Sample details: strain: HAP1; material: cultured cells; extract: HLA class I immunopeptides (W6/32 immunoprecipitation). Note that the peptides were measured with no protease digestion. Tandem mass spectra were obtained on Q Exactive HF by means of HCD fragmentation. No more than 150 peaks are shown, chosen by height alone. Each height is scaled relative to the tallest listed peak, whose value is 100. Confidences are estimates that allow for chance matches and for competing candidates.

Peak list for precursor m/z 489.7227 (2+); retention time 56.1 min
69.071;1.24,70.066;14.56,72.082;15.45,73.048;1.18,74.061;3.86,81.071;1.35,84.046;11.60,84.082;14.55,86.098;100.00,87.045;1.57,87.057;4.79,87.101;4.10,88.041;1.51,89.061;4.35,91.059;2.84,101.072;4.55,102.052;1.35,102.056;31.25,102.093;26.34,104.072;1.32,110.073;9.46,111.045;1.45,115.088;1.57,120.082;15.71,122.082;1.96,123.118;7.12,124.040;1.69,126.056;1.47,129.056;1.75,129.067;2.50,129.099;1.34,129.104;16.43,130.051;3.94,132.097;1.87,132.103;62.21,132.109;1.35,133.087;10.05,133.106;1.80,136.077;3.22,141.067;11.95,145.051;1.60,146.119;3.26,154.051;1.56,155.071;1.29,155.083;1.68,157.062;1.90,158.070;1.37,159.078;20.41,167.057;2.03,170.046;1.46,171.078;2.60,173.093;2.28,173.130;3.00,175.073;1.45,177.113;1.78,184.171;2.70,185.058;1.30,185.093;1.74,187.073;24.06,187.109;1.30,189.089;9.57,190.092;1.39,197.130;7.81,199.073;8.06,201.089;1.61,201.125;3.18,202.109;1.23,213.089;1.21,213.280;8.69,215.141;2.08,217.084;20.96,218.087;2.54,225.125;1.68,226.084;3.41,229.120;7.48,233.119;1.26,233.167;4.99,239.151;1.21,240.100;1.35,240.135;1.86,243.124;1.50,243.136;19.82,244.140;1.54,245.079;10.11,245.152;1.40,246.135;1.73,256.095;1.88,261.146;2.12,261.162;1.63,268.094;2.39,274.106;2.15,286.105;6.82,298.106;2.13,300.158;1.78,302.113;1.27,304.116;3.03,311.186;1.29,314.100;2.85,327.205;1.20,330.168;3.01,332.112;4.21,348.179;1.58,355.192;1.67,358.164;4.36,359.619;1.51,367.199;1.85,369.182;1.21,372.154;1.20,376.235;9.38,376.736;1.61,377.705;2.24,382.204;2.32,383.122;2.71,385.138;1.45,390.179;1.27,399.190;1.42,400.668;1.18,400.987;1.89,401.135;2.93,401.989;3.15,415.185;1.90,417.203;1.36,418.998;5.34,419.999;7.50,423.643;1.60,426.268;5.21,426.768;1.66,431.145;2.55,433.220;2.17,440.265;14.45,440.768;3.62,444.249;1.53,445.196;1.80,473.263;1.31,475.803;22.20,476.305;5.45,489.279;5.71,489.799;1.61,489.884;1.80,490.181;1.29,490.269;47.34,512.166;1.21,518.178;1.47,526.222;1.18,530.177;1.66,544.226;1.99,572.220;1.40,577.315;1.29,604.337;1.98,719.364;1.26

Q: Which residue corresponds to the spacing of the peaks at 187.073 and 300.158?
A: A difference of 113.085 is observed; it matches leucine or isoleucine (L/I), residue mass 113.084.

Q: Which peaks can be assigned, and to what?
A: 132.10 y1 +L; 261.15 y2 +E; 348.18 y3 +S; 187.07 b2 +GE; 300.16 b3 +I; 415.19 b4 +D; 544.23 b5 +E; 243.14 y2-H2O; 330.17 y3-H2O; 417.20 y4-H2O; 526.22 b5-H2O; 159.08 a2; 286.11 int(ESS-H2O); 304.12 int(ESS); 314.10 int(DES-H2O); 332.11 int(DES); 358.16 int(EID); 445.20 int(IDES); 84.05 imm(E-H2O); 86.10 imm(L/I); 88.04 imm(D); 102.06 imm(E); 87.10 imm(L/I) 13C; 133.11 y1 13C; 244.14 y2-H2O 13C

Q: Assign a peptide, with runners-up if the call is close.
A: GEIDESSEL
Confidence in the match: confident

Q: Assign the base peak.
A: Ion imm(L/I) is the peak at m/z 86.098: the immonium ion of leucine or isoleucine.

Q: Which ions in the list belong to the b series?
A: b2, b3, b4 and b5.